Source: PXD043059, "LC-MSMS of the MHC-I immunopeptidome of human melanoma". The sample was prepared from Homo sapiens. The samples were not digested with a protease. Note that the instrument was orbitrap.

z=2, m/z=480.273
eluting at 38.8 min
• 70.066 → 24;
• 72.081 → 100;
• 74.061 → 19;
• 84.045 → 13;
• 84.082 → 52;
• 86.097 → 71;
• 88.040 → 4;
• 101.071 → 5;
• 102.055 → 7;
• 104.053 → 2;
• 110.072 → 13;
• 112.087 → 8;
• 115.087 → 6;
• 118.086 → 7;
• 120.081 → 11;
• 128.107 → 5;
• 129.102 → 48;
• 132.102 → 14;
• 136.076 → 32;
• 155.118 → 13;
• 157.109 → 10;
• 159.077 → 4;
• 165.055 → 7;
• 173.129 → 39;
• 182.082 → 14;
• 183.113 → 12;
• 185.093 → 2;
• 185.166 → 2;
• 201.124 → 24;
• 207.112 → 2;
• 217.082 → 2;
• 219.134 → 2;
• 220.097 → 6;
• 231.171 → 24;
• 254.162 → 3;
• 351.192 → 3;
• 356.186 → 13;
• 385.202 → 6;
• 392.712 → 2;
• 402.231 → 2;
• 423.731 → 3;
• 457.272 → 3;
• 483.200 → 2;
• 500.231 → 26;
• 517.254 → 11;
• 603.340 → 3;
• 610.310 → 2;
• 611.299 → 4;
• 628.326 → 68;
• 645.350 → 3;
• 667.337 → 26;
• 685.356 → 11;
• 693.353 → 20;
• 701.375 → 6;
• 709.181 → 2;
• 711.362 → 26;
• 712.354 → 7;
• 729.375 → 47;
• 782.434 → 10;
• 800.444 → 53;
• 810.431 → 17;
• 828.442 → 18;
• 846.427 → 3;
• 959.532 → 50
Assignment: RPMDKTVL 0.99
Mods: none
Calculated mass: 958.5270 Da
Share of listed intensity explained: 70%
Backbone bonds with an ion: 6 of 7
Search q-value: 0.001
Protein: Outer kinetochore KNL1 complex subunit KNL1 (KNL1, Q8NG31)
Protein positions: 1175-1182
Fragment ions:
• 70.066 → 24 imm(P);
• 72.081 → 100 imm(V);
• 74.061 → 19 imm(T);
• 84.045 → 13 unknown;
• 84.082 → 52 imm(K-NH3);
• 86.097 → 71 imm(L/I);
• 88.040 → 4 imm(D);
• 101.071 → 5 unknown;
• 102.055 → 7 unknown;
• 104.053 → 2 imm(M);
• 110.072 → 13 unknown;
• 112.087 → 8 imm(R-NH3);
• 115.087 → 6 unknown;
• 118.086 → 7 unknown;
• 120.081 → 11 unknown;
• 128.107 → 5 unknown;
• 129.102 → 48 unknown;
• 132.102 → 14 y1;
• 136.076 → 32 unknown;
• 155.118 → 13 unknown;
• 157.109 → 10 unknown;
• 159.077 → 4 unknown;
• 165.055 → 7 unknown;
• 173.129 → 39 int(TV-CO);
• 182.082 → 14 unknown;
• 183.113 → 12 int(TV-H2O);
• 185.093 → 2 unknown;
• 185.166 → 2 unknown;
• 201.124 → 24 int(TV);
• 207.112 → 2 unknown;
• 217.082 → 2 unknown;
• 219.134 → 2 unknown;
• 220.097 → 6 unknown;
• 231.171 → 24 y2;
• 254.162 → 3 b2;
• 351.192 → 3 unknown;
• 356.186 → 13 b6-H2O++;
• 385.202 → 6 b3;
• 392.712 → 2 unknown;
• 402.231 → 2 unknown;
• 423.731 → 3 unknown;
• 457.272 → 3 unknown;
• 483.200 → 2 b4-NH3;
• 500.231 → 26 b4;
• 517.254 → 11 unknown;
• 603.340 → 3 unknown;
• 610.310 → 2 b5-H2O;
• 611.299 → 4 b5-NH3;
• 628.326 → 68 b5;
• 645.350 → 3 unknown;
• 667.337 → 26 unknown;
• 685.356 → 11 unknown;
• 693.353 → 20 unknown;
• 701.375 → 6 a6;
• 709.181 → 2 unknown;
• 711.362 → 26 b6-H2O;
• 712.354 → 7 b6-NH3;
• 729.375 → 47 b6;
• 782.434 → 10 unknown;
• 800.444 → 53 a7;
• 810.431 → 17 b7-H2O;
• 828.442 → 18 b7;
• 846.427 → 3 unknown;
• 959.532 → 50 p